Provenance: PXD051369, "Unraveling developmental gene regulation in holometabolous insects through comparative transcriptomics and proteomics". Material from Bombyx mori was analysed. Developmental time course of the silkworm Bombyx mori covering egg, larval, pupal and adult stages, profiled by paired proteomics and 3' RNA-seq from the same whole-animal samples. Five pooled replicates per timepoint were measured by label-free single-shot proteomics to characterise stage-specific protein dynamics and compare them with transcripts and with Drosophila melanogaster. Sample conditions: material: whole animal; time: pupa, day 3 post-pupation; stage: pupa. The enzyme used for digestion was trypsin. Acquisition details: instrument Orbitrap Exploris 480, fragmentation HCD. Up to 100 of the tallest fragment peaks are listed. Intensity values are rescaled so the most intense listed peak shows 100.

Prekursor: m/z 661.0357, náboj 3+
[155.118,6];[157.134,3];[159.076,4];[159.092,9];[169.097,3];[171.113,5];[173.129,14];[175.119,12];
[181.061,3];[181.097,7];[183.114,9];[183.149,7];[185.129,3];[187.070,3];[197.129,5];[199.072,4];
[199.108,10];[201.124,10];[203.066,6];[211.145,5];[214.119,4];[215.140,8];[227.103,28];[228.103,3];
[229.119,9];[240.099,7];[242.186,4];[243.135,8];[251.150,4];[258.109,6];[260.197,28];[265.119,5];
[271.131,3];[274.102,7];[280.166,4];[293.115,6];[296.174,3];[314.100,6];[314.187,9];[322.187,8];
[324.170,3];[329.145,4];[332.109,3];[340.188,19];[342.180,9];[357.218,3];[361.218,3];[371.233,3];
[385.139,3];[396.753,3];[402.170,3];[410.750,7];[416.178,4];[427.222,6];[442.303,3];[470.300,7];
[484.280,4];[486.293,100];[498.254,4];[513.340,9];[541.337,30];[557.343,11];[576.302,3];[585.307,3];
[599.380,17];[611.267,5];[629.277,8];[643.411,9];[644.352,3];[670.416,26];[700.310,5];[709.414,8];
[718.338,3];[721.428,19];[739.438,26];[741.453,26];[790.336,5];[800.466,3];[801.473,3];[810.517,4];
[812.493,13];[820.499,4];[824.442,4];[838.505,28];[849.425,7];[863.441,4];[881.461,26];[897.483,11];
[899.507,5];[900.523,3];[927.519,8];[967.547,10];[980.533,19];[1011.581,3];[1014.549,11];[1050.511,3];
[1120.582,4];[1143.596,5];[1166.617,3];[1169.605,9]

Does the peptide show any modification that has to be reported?
The answer is no.

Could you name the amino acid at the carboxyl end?
Lysine (K).

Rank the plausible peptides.
KIDLAPTVESDAAAIPEIK, probability 99%

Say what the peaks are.
486.293: y4, 541.337: b5, 838.505: b8, 227.103: internal PE, 260.197: y2, 670.416: y6, 741.453: y7, 739.438: b7, 340.188: b3-NH3, 721.428: b7-H2O, 599.380: y5, 173.129: internal TV-CO, 812.493: y8, 1014.549: y10, 201.124: internal TV, 199.108: internal PT, 967.547: b9, 183.114: internal TV-H2O, 1169.605: b11, 229.119: internal ID, 513.340: a5, 629.277: internal PTVESD, 243.135: internal EI, 927.519: y9, 215.140: internal EI-CO, 183.149: internal IP-CO, 274.102: internal SDA, 410.750: b8-H2O(2+), 181.097: internal PT-H2O, 470.300: b4, 427.222: internal PTVE, 203.066: internal SD, 314.100: internal ESD-H2O, 258.109: internal DAA, 1143.596: y11, 211.145: internal IP, 171.113: internal PT-CO, 159.076: internal DA-CO, 820.499: b8-H2O, 329.145: internal DAAA, 810.517: a8, 242.186: b2, 214.119: internal AAA, 484.280: b9(2+), 576.302: b11-H2O(2+), 357.218: b3, 157.134: internal LA-CO, 361.218: b7-H2O(2+), 585.307: b11(2+), 187.070: internal DA, 185.129: internal LA, 332.109: internal ESD, 169.097: internal AP, 371.233: y7(2+), 442.303: a4